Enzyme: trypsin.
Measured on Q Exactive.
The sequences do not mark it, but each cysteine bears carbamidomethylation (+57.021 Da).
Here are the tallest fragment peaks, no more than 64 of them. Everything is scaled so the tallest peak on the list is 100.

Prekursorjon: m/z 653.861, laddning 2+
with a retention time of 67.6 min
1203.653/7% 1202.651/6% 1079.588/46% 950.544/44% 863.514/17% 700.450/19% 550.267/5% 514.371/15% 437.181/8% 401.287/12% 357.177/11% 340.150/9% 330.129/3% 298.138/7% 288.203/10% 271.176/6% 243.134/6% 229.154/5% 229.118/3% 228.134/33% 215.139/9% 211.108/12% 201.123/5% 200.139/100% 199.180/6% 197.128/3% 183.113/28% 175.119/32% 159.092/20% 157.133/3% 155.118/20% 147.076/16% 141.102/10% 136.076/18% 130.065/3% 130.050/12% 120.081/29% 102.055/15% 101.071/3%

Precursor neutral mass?
1305.707 Da [(m/z − 1.00728) × 2].

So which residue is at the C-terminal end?
The residue is arginine (R).

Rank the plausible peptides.
NLESYWLIIR (confident)

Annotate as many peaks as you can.
imm. E 102.055, imm. Y 136.076, imm. W 159.092, y1 175.119, a2 200.139, b2-NH3 211.108, internal LE-CO 215.139, b2 228.134, internal LE 243.134, y2-NH3 271.176, y2 288.203, b3-NH3 340.150, b3 357.177, y3 401.287, internal SYW 437.181, y4 514.371, internal SYWL 550.267, y5 700.450, y6 863.514, y7 950.544, y8 1079.588

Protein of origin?
peptidylprolyl isomerase (Synpcc7942_1906, Q31LY3), residues 200 to 209.